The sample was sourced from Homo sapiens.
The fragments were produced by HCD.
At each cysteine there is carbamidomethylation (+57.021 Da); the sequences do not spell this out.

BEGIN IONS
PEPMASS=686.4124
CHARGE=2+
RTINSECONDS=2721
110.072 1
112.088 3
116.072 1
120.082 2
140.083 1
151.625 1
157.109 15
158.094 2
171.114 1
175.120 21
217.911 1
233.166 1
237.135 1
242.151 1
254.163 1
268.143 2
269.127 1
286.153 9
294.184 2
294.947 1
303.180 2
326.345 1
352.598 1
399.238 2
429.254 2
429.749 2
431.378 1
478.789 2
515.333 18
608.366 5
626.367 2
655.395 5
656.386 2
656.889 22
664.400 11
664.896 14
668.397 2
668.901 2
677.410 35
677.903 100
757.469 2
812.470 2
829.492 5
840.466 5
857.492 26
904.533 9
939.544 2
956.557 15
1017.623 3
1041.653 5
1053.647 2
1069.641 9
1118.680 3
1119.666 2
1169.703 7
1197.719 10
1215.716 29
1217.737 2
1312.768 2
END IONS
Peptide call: RPTLFLEVIQR
Confidence: 0.99
Modifications: none | Elemental formula: C63H106N18O16 | Calculated mass: 1370.8034 Da | Organism: Homo sapiens | Neutral mass: 1370.810 Da | Order not fixed by the main ion series: L6-E7
Marked peaks: [(112.088, "immonium R-NH3"), (120.082, "immonium F"), (157.109, "y(1)-H2O"), (158.094, "y(1)-NH3"), (175.120, "y(1)"), (237.135, "b(2)-NH3"), (242.151, "internal IQ"), (254.163, "b(2)"), (286.153, "y(2)-NH3"), (303.180, "y(2)"), (399.238, "y(3)-NH3"), (429.254, "b(7) 2+"), (478.789, "b(8) 2+"), (515.333, "y(4)"), (608.366, "y(10) 2+"), (626.367, "y(5)-H2O"), (677.410, "precursor-H2O 2+"), (677.903, "precursor-NH3 2+"), (757.469, "y(6)"), (840.466, "b(7)-NH3"), (857.492, "b(7)"), (904.533, "y(7)"), (939.544, "b(8)-NH3"), (956.557, "b(8)"), (1017.623, "y(8)"), (1041.653, "a(9)"), (1069.641, "b(9)"), (1118.680, "y(9)"), (1197.719, "b(10)"), (1215.716, "y(10)")]